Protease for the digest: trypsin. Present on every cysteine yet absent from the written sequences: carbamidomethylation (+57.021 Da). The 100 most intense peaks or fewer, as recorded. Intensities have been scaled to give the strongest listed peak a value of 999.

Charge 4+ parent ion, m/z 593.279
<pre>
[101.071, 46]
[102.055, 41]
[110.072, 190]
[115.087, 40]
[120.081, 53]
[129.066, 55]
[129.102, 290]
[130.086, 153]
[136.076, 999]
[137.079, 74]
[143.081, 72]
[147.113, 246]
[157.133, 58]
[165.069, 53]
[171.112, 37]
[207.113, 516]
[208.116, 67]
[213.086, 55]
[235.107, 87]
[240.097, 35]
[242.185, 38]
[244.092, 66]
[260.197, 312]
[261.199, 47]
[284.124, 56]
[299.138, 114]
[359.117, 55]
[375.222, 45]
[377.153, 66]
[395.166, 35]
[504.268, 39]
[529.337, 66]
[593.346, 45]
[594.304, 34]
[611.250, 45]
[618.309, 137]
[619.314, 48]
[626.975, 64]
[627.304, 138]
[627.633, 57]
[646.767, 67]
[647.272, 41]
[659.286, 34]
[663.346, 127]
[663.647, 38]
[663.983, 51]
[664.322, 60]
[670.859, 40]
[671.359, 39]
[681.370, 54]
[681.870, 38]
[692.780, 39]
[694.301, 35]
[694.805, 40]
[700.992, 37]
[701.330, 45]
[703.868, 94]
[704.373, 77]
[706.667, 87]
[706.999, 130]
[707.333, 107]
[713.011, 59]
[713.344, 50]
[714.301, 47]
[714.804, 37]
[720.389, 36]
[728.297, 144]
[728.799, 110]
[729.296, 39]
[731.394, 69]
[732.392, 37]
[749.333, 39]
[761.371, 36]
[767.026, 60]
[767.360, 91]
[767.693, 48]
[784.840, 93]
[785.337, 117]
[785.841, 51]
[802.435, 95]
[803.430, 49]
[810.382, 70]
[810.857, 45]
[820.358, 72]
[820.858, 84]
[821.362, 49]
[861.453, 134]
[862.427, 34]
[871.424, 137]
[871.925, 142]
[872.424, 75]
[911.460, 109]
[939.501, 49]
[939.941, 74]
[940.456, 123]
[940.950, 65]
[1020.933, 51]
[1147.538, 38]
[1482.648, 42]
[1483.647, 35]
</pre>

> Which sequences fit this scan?
AYEQHGYDGRDYIALNEDLK
Probability correct: 99%

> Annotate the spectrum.
  101.071 immonium Q
  102.055 immonium E
  110.072 immonium H
  129.102 y1-H2O
  130.086 y1-NH3
  136.076 immonium Y
  137.079 immonium Y+i
  147.113 y1
  207.113 a2
  208.116 a2+i
  235.107 b2
  242.185 y2-H2O
  244.092 NE internal
  260.197 y2
  261.199 y2+i
  359.117 NED internal
  375.222 y3
  395.166 EQH internal
  504.268 y4
  611.250 b5-H2O
  618.309 y5
  619.314 y5+i
  626.975 y16(3+)
  627.304 y16(3+)+i
  627.633 y16(3+)+2i
  646.767 b11(2+)
  647.272 b11(2+)+i
  703.868 y12(2+)
  704.373 y12(2+)+i
  728.297 b12(2+)
  728.799 b12(2+)+i
  729.296 b12(2+)+2i
  731.394 y6
  732.392 y6+i
  761.371 y13(2+)
  767.026 y19(3+)
  767.360 y19(3+)+i
  767.693 y19(3+)+2i
  784.840 b13(2+)
  785.337 b13(2+)+i
  785.841 b13(2+)+2i
  802.435 y7
  820.358 b14(2+)
  820.858 b14(2+)+i
  821.362 b14(2+)+2i
  862.427 y15-H2O(2+)
  871.424 y15(2+)
  871.925 y15(2+)+i
  872.424 y15(2+)+2i
  939.941 y16(2+)

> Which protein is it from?
H-2 class I histocompatibility antigen, TLA(B) alpha chain (H2-T3, Q05A75), residues 138 to 157.

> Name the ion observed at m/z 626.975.
The signal at m/z 626.975 corresponds to y16(3+), namely the last 16 residues (HGYDGRDYIALNEDLK), charge 3+.

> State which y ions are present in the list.
y1, y2, y3, y4, y5, y6, y7, y12, y13, y15, y16 and y19.